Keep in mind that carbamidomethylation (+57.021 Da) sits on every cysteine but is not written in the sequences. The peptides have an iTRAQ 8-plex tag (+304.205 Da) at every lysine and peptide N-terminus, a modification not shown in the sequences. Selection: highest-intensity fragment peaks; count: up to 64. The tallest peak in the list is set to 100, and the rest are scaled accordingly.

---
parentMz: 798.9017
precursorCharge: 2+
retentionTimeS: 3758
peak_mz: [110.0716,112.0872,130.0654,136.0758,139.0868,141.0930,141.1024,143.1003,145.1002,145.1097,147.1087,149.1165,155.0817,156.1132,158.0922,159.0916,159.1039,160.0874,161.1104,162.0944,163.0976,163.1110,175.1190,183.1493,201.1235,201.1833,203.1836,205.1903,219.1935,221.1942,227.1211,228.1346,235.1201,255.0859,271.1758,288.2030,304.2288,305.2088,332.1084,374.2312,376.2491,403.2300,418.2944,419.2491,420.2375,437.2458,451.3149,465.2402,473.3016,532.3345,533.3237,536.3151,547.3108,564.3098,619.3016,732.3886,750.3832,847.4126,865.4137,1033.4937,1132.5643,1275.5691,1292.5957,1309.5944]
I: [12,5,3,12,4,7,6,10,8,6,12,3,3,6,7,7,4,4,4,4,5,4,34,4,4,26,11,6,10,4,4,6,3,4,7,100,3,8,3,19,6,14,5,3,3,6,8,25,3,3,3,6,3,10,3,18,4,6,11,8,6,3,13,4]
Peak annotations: 112.09 imm R-NH3, 158.09 y1-NH3, 159.09 imm W, 175.12 y1, 271.18 y2-NH3, 288.20 y2, 305.21 whole tag, 332.11 int. TDD, 403.23 y3, 437.25 a1, 465.24 b1, 536.32 a2, 564.31 b2, 619.30 y5, 732.39 y6, 750.38 b3, 847.41 y7, 865.41 b4, 1033.49 y8, 1132.56 y9, 1309.59 b8
Shortlist:
- CVWDLTDDLR | 0.99
Mods: only the fixed ones
Molecular formula: C62[13C]7H109N18[15N]O22S
Error: -2.0 ppm
Cleavages seen: 8 of 9
Source protein: Laminin subunit alpha-4 (LAMA4, Q16363)
Protein positions: 276-285
Precursor neutral mass: 1595.789 Da
Order not shown by the fragments: T6-D7

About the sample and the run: Sample from Homo sapiens. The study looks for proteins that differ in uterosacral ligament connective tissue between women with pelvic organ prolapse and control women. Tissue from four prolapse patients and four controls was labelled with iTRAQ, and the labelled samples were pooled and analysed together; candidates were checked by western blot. Conditions of this sample: material: uterosacral ligament connective tissue. Digestion: trypsin. Instrument for these spectra: Q Exactive.